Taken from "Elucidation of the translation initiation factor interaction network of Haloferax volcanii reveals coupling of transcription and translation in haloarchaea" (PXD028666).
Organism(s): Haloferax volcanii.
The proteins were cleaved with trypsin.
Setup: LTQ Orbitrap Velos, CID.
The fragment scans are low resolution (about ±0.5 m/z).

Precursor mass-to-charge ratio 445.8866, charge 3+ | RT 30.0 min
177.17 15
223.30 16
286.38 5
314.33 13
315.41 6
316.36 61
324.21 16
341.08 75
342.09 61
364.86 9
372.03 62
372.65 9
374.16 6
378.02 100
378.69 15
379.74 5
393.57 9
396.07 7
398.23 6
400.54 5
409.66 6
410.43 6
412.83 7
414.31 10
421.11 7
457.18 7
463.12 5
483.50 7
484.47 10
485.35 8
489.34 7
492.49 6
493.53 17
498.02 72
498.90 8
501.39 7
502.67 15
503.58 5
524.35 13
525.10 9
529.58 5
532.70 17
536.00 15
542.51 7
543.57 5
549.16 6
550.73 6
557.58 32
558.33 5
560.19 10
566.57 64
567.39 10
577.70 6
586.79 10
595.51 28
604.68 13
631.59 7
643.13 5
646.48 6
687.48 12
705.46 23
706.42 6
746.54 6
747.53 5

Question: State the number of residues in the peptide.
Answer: It contains 12 residues.

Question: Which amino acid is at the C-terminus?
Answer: That is lysine (K).

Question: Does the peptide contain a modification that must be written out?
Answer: No, none.

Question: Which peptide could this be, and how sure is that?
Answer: GFHTFDADRAAK
Certainty: 99%
Also possible: none close

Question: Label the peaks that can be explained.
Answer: 223.30 y(4)++, 560.19 y(5)+, 316.36 y(6)++, 498.02 y(9)++, 566.57 y(10)++, 378.02 y(10)+++, 524.35 b(9)++, 595.51 b(11)++, 177.17 a(2)+

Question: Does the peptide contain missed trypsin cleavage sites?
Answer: 1, on the C-terminal side of R9.